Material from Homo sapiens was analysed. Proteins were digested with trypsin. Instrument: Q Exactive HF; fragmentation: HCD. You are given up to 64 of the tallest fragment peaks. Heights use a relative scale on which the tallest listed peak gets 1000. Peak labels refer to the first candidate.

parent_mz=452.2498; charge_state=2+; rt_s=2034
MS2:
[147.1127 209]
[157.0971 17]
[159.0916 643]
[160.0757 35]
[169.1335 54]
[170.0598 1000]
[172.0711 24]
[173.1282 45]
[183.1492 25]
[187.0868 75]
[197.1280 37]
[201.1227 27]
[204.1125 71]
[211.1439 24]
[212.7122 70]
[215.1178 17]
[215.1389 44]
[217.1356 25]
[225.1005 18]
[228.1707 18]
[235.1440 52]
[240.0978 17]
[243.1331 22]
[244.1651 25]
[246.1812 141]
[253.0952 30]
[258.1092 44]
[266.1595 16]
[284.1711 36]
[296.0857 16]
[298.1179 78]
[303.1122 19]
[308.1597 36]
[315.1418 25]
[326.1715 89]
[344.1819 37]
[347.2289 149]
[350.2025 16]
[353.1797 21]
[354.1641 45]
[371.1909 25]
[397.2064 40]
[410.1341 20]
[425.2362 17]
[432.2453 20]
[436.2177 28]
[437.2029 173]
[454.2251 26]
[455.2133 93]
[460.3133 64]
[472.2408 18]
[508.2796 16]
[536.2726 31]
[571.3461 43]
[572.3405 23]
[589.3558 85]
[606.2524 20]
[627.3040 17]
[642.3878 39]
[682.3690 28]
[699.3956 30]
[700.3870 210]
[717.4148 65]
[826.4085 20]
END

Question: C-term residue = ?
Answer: Lysine, written K.

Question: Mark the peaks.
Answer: y1 = 147.1127, y3 = 347.2289, y5 = 589.3558, y6 = 717.4148, b2 = 315.1418, y5-18 = 571.3461, y6-17 = 700.3870, y6-18(2+) = 350.2025, b2-17 = 298.1179, int(QLE-18) = 353.1797, int(QLE) = 371.1909, imm. W = 159.0916

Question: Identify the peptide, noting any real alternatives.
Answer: WQLESLK
Conf.: good
Close rivals: WQELSLK (speculative)

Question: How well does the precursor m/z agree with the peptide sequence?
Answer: From the calculated m/z, 452.2504, an error of -1.2 ppm follows.

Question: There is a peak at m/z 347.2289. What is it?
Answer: That's y3 at m/z 347.2289, in other words the last 3 residues (SLK), charge 1+.